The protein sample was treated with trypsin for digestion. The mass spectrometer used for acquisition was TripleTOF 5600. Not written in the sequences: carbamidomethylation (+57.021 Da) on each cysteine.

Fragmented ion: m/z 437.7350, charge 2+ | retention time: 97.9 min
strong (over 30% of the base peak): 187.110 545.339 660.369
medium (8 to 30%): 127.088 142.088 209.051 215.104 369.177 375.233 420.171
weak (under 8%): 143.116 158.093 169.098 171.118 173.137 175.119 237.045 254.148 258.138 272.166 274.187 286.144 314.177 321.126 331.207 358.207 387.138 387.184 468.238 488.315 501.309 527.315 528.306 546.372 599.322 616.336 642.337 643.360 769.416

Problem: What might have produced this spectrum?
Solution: DVDGITVR
ID confidence: 0.99
Other possibilities: none found

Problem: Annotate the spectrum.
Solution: y1-NH3 = 158.09 | y1 = 175.12 | a2 = 187.11 | b2 = 215.10 | y2 = 274.19 | y3-NH3 = 358.21 | y3 = 375.23 | internal-DGIT = 387.18 | y4 = 488.32 | y5-NH3 = 528.31 | y5 = 545.34 | y6 = 660.37

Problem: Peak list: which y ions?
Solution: y1, y2, y3, y4, y5 and y6.

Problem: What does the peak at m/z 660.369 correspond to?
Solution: That's y6 at m/z 660.369, in other words the last 6 residues (DGITVR), charge 1+.

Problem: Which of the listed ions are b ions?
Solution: b2.

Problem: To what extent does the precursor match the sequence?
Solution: Theory gives m/z 437.7351; the error is then -0.2 ppm.